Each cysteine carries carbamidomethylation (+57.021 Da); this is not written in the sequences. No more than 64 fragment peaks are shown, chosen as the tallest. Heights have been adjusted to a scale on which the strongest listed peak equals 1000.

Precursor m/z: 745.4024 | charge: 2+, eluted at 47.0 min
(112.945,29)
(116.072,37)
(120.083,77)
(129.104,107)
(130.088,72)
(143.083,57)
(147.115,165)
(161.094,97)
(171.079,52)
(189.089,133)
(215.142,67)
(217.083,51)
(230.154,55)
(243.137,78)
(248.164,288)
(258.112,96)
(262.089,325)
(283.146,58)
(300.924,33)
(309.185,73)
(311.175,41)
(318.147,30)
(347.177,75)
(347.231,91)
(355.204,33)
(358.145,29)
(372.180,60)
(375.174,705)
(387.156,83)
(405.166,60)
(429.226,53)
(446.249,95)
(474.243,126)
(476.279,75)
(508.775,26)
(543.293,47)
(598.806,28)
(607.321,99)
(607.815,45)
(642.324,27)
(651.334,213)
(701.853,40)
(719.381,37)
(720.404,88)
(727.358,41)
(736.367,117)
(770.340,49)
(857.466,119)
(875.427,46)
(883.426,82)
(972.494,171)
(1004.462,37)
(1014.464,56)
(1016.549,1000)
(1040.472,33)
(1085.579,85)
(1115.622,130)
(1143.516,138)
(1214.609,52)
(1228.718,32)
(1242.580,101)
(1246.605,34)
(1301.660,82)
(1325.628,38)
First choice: M(+15.99)NLVPTVIEQSSR (confidence 0.90)
Theoretical neutral mass: 1488.7606 Da
Precursor error: +19.9 ppm
Share of listed intensity explained: 40%
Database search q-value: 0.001
Labelled peaks: 719.381 [y6], 1016.549 [y9], 508.775 [y9(2+)], 1115.622 [y10], 1228.718 [y11], 262.089 [b2], 375.174 [b3], 474.243 [b4], 311.175 [b3-CH4SO], 358.145 [b3-NH3], 347.177 [a3], 446.249 [a4]

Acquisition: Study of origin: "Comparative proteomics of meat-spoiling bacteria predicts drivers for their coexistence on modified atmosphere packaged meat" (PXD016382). Experimental condition: material: bacterial cells; medium: meat simulation medium; time: exponential growth phase. Proteins were proteolysed with trypsin. Instrument: Q Exactive HF-X, HCD.